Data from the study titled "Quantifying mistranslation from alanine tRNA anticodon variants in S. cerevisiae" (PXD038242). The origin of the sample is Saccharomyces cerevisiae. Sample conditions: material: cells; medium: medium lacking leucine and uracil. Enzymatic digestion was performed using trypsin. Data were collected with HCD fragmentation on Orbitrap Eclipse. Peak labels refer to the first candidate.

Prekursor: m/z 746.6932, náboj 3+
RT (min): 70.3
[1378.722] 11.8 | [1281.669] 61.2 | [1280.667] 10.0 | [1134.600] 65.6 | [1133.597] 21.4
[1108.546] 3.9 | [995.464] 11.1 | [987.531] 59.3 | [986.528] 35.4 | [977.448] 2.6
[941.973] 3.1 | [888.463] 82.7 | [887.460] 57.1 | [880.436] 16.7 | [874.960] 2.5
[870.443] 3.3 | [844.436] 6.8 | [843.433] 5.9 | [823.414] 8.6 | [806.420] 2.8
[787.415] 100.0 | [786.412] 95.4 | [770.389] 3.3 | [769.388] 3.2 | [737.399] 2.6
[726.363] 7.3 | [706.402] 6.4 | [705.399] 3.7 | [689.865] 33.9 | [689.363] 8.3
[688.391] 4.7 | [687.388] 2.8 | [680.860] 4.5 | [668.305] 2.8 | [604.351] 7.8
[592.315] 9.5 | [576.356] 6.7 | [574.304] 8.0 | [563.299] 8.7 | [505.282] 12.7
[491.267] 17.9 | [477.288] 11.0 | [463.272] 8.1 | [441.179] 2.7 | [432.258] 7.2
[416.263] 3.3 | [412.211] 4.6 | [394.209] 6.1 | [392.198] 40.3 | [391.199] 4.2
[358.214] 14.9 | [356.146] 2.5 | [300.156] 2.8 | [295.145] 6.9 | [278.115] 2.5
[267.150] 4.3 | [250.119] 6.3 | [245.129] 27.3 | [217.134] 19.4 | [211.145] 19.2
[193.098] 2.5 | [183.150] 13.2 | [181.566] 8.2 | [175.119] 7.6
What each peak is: 175.119 (y1), 250.119 (a2), 278.115 (b2), 391.199 (b6++), 412.211 (y6++), 432.258 (y3), 441.179 (b3), 563.299 (y4), 668.305 (b5), 726.363 (y5), 823.414 (y6), 880.436 (y7), 977.448 (y8-H2O), 995.464 (y8), 1108.546 (y9)
Best hit: NYYGK[Acetyl]LGYELDGPYMSK[Acetyl]R (prob. 0.40)
Neutral mass: 2237.058 Da